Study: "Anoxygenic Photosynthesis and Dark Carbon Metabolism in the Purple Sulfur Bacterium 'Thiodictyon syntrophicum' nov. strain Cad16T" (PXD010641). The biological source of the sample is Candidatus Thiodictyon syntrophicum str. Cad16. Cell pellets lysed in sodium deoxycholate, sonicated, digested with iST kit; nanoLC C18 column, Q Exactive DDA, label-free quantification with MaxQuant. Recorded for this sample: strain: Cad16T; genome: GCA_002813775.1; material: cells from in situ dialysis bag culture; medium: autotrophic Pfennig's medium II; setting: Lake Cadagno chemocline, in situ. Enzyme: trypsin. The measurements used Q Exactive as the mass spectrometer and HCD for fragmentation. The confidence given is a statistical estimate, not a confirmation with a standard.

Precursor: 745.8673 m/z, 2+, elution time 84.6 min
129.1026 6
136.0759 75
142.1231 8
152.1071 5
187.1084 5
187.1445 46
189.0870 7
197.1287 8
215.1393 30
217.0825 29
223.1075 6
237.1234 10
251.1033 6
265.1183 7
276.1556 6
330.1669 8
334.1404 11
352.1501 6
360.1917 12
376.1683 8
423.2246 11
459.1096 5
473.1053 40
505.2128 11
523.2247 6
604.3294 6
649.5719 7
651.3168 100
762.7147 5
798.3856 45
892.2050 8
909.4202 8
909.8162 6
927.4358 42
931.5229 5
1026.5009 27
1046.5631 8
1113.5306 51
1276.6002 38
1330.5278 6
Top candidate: LTYSVEFPMFEK (0.99)
Neutral mass: 1489.720 Da
Peak labels:
129.1026  y1-H2O
136.0759  immonium Y
187.1084  int. SV
187.1445  a2
197.1287  b2-H2O
215.1393  b2
223.1075  int. YS-CO
237.1234  int. TY-CO
251.1033  int. YS
265.1183  int. TY
276.1556  y2
334.1404  int. TYS-H2O
352.1501  int. TYS
360.1917  b3-H2O
376.1683  int. FPM
423.2246  y3
505.2128  int. EFPM
651.3168  y5
798.3856  y6
909.4202  y7-H2O
927.4358  y7
1026.5009  y8
1113.5306  y9
1276.6002  y10